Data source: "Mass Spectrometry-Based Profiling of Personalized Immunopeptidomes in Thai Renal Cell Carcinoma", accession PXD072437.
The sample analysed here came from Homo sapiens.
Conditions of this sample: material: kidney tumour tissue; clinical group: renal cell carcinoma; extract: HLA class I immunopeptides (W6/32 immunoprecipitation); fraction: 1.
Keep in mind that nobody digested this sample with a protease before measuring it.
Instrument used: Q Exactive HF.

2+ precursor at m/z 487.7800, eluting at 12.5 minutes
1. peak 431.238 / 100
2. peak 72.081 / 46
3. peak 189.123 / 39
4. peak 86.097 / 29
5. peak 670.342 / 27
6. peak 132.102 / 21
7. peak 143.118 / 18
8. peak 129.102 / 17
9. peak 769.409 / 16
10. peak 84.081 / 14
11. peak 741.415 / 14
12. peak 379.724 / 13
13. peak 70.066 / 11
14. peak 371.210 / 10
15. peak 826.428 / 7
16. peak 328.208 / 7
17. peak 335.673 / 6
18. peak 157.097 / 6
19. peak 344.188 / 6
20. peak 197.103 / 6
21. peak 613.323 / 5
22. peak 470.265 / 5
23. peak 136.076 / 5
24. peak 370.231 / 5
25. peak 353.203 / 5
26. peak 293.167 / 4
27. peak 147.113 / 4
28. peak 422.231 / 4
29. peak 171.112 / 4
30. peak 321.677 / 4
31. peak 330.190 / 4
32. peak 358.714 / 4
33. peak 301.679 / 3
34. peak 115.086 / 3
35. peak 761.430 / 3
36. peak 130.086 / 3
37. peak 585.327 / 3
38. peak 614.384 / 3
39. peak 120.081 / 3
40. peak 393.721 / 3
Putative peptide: GRRPYGVGL - firm
Monoisotopic mass: 973.5457 Da
Source protein: Proteasome subunit alpha type-1 (PSMA1, P25786)
Protein positions: 124-132
Organism: Homo sapiens
Residues whose order the peaks leave open: G1-R2, P4-G6
Matched peaks: {"72.081": "V immonium", "189.123": "y2", "86.097": "L/I immonium", "670.342": "b6-NH3", "132.102": "y1", "129.102": "internal-GV-CO", "769.409": "b7-NH3", "70.066": "P immonium", "826.428": "b8-NH3", "335.673": "b6-NH3++", "157.097": "internal-GV", "344.188": "b6++", "197.103": "b2-NH3", "613.323": "b5-NH3", "136.076": "Y immonium", "370.231": "b3", "353.203": "b3-NH3", "422.231": "b8++", "171.112": "y2-H2O", "761.430": "y7", "393.721": "b7++"}